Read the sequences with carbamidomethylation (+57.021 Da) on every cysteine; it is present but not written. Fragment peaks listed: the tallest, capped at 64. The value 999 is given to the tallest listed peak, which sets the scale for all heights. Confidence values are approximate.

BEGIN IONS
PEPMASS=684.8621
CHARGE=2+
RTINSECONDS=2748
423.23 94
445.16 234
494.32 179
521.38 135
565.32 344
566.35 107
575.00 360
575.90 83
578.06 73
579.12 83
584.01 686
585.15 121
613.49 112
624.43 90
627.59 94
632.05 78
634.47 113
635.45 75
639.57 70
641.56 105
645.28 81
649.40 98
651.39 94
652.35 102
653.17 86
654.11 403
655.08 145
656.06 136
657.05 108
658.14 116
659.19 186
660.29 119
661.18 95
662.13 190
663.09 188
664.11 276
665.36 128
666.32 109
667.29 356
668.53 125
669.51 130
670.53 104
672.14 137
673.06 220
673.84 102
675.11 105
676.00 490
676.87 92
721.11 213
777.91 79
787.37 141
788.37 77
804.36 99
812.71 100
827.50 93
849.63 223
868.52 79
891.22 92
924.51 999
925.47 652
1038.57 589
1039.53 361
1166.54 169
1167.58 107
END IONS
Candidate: TTQNPYVAALYK (almost certain)
PTMs: none; Formula: C63H97N15O19; Calculated mass: 1367.7085 Da; Error: +0.8 ppm; Cleavages seen: 8 of 11; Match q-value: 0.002; Taxon: Mus musculus; Measured neutral mass: 1367.710 Da; Specificity: one end was not made by the enzyme; Order not fixed by the main ion series: Y6-V7, L10-K12
Fragment matches:
y3	423.23
y4	494.32
y5	565.32
y7	827.50
y8	924.51
y9	1038.57
y10	1166.54
y10++	584.01
y11++	634.47
b4	445.16
b7	804.36
b7-NH3	787.37
precursor-H2O++	676.00
y5 isotope	566.35
b7-NH3 isotope	788.37
y8 isotope	925.47
y9 isotope	1039.53
y10 isotope	1167.58

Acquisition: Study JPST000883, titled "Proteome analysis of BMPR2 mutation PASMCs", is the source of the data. Sample species: Mus musculus. Sample conditions: material: pulmonary artery smooth muscle cells; genotype: BMPR2 mutant, PERK conditional knockout; treatment: hypoxia. Protease for the digest: trypsin. Mass spectrometer used: Orbitrap Fusion ETD. MS2 resolution: low (0.5 m/z tolerance).